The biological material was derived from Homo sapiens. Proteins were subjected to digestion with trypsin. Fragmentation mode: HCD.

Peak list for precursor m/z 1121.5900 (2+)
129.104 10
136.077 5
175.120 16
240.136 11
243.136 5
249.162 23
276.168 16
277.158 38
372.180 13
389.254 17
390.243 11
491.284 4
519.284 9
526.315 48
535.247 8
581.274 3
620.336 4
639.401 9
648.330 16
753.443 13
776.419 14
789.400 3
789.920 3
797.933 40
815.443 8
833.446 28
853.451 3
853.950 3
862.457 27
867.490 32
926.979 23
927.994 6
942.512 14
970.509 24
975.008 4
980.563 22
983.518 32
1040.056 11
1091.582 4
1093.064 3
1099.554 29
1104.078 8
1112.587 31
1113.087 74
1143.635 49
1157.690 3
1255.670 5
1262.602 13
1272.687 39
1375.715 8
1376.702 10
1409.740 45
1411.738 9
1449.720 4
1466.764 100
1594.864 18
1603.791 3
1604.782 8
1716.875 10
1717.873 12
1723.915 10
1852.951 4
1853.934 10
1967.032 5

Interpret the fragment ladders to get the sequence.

For the precursor at m/z 1121.5900 in charge state 2+, the neutral mass is 2241.165 Da.

y series, read from the C-terminus, starting from water plus a proton (19.018):
y1 175.120: +156.102 = R
y2 276.168: +101.048 = T
y3 389.254: +113.086 = L/I
y4 526.315: +137.061 = H
y5 639.401: +113.086 = L/I
y6 753.443: +114.042 = N
y7 867.490: +114.047 = N
y8 980.563: +113.073 = L/I
y9 1143.635: +163.072 = Y
y10 1272.687: +129.052 = E
y11 1409.740: +137.053 = H
y12 1466.764: +57.024 = G
y13 1594.864: +128.100 = K
y14 1723.915: +129.051 = E
y15 1852.951: +129.036 = E
Delta (MH+ - last y): 389.22 = a gap of unknown composition

Take a proton (1.007) as the start and read the b series from the N-terminus:
b2 277.158: +276.151 = tentatively L/I + Y, order unknown
b3 390.243: +113.085 = L/I
b4 519.284: +129.041 = E
b5 648.330: +129.046 = E
b6 776.419: +128.089 = K
b7 833.446: +57.027 = G
b8 970.509: +137.063 = H
b9 1099.554: +129.045 = E
b10 1262.602: +163.048 = Y
b ion 1603.791: +341.189 = a gap of unknown composition
b ion 1716.875: +113.084 = L/I
b ion 1853.934: +137.059 = H
b ion 1967.032: +113.098 = L/I
Step from the final b ion to the whole peptide (MH+ - H2O): 257.13 = tentatively A + W, or E + K, or R + T, order unknown

Combined: (276.151 Da)LEEKGHEYLNNLHLTR. These steps give only the mass of each gap. L is written for L/I.

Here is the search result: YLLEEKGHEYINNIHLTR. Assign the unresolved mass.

YL weighs 276.147, for the gap of 276.151.
Peptide mass: 2241.154 Da (calculated).

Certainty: 99%
Explained peaks: 175.120 is y1 | 276.168 is y2 | 389.254 is y3 | 526.315 is y4 | 639.401 is y5 | 753.443 is y6 | 867.490 is y7 | 980.563 is y8 | 1143.635 is y9 | 1272.687 is y10 | 1409.740 is y11 | 1466.764 is y12 | 1594.864 is y13 | 797.933 is y13++ | 1723.915 is y14 | 862.457 is y14++ | 1852.951 is y15 | 926.979 is y15++ | 983.518 is y16++ | 1040.056 is y17++ | 277.158 is b2 | 390.243 is b3 | 519.284 is b4 | 648.330 is b5 | 776.419 is b6 | 833.446 is b7 | 970.509 is b8 | 1099.554 is b9 | 1262.602 is b10 | 1375.715 is b11 | 1603.791 is b13 | 1716.875 is b14 | 1853.934 is b15 | 1967.032 is b16 | 1255.670 is y10-NH3 | 1449.720 is y12-NH3 | 853.451 is y14-H2O++ | 853.950 is y14-NH3++ | 815.443 is b7-H2O | 975.008 is b16-H2O++ | 249.162 is a2 | 620.336 is a5 | 942.512 is a8 | 1112.587 is precursor-H2O++ | 1113.087 is precursor-NH3++ | 243.136 is int LE | 372.180 is int LEE | 136.077 is Imm-Y | 1717.873 is b14 isotope